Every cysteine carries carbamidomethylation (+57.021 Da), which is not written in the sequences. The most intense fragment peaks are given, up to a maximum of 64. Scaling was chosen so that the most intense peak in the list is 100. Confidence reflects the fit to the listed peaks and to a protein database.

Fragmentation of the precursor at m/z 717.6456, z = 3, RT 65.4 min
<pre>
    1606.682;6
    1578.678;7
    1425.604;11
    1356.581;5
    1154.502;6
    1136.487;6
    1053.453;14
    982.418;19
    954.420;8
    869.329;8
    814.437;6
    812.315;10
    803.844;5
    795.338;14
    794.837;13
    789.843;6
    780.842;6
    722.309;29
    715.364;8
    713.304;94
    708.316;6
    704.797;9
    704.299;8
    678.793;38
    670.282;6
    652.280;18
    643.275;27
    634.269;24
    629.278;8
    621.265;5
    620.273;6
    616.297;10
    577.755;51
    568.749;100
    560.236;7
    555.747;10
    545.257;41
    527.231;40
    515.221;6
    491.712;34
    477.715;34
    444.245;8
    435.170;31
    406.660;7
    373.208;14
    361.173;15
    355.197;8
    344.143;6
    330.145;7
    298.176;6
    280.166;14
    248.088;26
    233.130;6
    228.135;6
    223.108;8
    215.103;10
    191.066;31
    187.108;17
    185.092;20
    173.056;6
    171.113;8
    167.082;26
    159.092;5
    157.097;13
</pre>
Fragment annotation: 157.10 (internal PS-CO); 167.08 (internal PS-H2O); 171.11 (internal GI); 173.06 (y2-H2O); 185.09 (internal PS); 191.07 (y2); 228.14 (internal LGG); 248.09 (y3); 280.17 (internal PSL-H2O); 298.18 (internal PSL); 355.20 (internal PSLG); 361.17 (y4); 406.66 (b6++); 435.17 (b7++); 491.71 (b8++); 515.22 (b4); 527.23 (b9++); 545.26 (y6); 568.75 (b10-H2O++); 577.76 (b10++); 634.27 (b5-H2O); 643.28 (b11++); 652.28 (b5); 670.28 (b12-NH3++); 678.79 (b12++); 708.32 (y7); 713.30 (b13-H2O++); 722.31 (b13++); 794.84 (b14-H2O++); 795.34 (b14-H2O++ 13C); 803.84 (b14++); 812.32 (b6); 869.33 (b7); 954.42 (a8); 982.42 (b8); 1053.45 (b9); 1136.49 (b10-H2O); 1154.50 (b10); 1356.58 (b12); 1425.60 (b13-H2O); 1578.68 (a14); 1606.68 (b14)
Hits:
  DRENHCGIATMASYPSLGGD (very strong)
Calculated monoisotopic mass: 2149.9157 Da | Intensity explained: 81% | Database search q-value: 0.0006 | Protein: Cathepsin L (CTSL, F7BZ41) | Measured neutral mass: 2149.915 Da | Specificity: one end was not made by the enzyme | Stretches of unproven order: D1-N4, P15-S16, G19-D20

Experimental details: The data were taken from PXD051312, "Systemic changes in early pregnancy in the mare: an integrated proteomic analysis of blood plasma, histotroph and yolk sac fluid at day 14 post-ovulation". The sample comes from Equus caballus. Proteolysis was carried out with trypsin. Peptides were fragmented with HCD.